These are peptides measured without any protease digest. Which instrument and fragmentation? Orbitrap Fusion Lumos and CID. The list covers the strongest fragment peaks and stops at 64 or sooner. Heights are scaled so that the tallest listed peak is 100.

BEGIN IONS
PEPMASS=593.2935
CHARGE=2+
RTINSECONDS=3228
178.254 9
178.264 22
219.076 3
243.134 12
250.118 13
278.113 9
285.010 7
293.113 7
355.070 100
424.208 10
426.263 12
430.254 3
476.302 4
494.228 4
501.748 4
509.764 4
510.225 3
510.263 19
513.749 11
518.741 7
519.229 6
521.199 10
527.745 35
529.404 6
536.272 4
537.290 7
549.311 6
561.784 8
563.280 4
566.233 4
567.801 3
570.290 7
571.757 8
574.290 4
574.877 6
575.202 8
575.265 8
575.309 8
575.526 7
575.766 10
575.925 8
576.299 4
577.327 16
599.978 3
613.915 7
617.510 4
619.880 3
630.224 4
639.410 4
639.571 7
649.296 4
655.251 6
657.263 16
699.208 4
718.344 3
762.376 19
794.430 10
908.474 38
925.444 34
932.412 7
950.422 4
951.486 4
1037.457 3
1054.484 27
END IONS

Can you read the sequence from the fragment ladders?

Precursor at m/z 593.2935 and 2+, hence neutral mass 1184.572 Da.

In the y series, reading runs from the C-terminus and begins at water plus a proton (19.018):
y? 424.208: +405.190 = a stretch of undetermined residues
y? 537.290: +113.082 = L/I
y? 794.430: +257.140 = a gap consistent with E + K, or R + T
y? 908.474: +114.044 = N
Delta (MH+ - last y): 277.11 = a gap consistent with N + Y

b series, read from the N-terminus, beginning at a proton (1.007):
b2 278.113: +277.106 = a gap consistent with N + Y
b4 521.199: +243.086 = a gap consistent with D + Q, or E + N, or G + W
b5 649.296: +128.097 = K
b6 762.376: +113.080 = L/I
b7 925.444: +163.068 = Y
b8 1054.484: +129.040 = E
Remaining mass between the last b ion and MH+ - H2O: 113.09 = L/I

b 521.199 plus y 794.430 differs from the neutral mass plus two protons by 129.04 = E

These steps get as far as [gap 277.106]NEKLYEL, leaving the gaps open. I and L are not distinguished.

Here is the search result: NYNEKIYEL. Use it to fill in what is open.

277.106 = NY (calculated 277.106)
Whole peptide: calculated 1184.571 Da, measured 1184.572.

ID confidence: secure
Annotated peaks:
| m/z | ion |
|---|---|
| 243.134 | y2-H2O |
| 250.118 | a2 |
| 278.113 | b2 |
| 424.208 | y3 |
| 518.741 | b8-H2O²⁺ |
| 519.229 | b8-NH3²⁺ |
| 521.199 | b4 |
| 527.745 | b8²⁺ |
| 536.272 | y8²⁺ |
| 537.290 | y4 |
| 649.296 | b5 |
| 762.376 | b6 |
| 794.430 | y6 |
| 908.474 | y7 |
| 925.444 | b7 |
| 1037.457 | b8-NH3 |
| 1054.484 | b8 |